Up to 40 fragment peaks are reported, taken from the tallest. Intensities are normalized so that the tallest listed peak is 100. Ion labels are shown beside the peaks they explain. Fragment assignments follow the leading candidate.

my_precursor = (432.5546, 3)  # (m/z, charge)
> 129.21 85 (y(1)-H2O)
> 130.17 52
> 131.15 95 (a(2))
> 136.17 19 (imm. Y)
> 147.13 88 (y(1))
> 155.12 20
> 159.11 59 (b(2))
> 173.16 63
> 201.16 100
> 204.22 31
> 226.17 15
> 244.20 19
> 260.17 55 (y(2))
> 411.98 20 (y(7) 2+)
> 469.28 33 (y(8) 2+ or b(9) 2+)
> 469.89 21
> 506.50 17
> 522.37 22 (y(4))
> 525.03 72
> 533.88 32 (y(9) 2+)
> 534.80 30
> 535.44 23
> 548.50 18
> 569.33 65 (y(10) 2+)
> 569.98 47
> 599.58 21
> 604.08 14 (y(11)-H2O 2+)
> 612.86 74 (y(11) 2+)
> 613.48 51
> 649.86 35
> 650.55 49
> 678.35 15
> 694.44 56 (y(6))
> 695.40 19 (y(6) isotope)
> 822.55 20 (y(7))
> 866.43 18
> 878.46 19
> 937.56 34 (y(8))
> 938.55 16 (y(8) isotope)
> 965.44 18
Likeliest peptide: ASAEDKGN[+0.9840]YVIK
Probability: 95%
Alternatives: n/a
Calculated mass: 1294.6405 Da
Error: +1.1 ppm
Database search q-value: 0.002
Residues whose order the peaks leave open: G7-N8, Y9-V10

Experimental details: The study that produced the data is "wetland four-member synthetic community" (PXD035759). The sample: organism: Ruminiclostridium cellulolyticum + Desulfovibrio vulgaris + Methanospirillum hungatei + Methanosaeta concilii; strain: H10 + Hildenborough + JF-1 + GP6; material: cells (quad-culture cell pellet); medium: modified VM medium with 10 g/L cellulose. The proteins were cleaved with trypsin. Spectra from LTQ Orbitrap Elite, fragmentation method HCD. The fragment scans are low resolution (about ±0.5 m/z).